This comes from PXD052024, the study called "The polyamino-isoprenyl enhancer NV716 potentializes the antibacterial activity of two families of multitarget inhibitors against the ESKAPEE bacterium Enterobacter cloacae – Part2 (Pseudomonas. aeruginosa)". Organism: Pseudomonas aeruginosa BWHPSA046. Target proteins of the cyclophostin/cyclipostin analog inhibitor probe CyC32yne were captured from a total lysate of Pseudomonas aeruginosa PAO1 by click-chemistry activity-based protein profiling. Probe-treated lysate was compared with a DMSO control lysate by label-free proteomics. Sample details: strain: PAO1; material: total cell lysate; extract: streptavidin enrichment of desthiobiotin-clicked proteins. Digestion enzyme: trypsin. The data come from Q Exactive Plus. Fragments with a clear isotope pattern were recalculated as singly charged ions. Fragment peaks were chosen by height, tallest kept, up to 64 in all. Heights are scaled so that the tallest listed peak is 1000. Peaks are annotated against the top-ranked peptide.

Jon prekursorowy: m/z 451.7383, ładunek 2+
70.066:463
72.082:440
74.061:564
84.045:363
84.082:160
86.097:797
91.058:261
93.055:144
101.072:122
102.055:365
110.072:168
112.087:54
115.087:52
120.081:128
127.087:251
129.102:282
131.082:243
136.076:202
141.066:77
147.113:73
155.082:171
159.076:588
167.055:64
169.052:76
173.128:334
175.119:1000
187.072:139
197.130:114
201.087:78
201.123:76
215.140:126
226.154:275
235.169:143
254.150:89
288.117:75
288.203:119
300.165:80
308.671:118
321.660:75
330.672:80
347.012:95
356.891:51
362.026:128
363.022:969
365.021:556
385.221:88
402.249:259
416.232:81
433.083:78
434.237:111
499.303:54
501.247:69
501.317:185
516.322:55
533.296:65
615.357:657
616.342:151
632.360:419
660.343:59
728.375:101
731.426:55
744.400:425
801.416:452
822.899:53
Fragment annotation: 175.12: y1 +R, 288.20: y2 +I, 402.25: y3 +N, 501.32: y4 +V, 615.36: y5 +N, 744.40: y6 +E, 801.42: y7 +G, 159.08: b2 +TG, 288.12: b3 +E, 385.22: y3-17, 141.07: b2-18, 74.06: a1, 131.08: a2, 187.07: internal GE, 72.08: imm V, 84.05: imm E-18, 86.10: imm L/I, 102.06: imm E, 112.09: imm R-17
Proposed peptide: TGENVNIR
Posterior probability: 99%
Next best: n/a
Modified residues: none
Molecular formula: C36H63N13O14
Calculated mass: 901.4617 Da
Explained intensity: 48%
Bond coverage: 7 of 7
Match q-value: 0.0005
Source protein: Elongation factor Ts (tsf, O82851)
Protein's organism: Pseudomonas aeruginosa
Measured neutral mass: 901.462 Da
Stretches of unproven order: none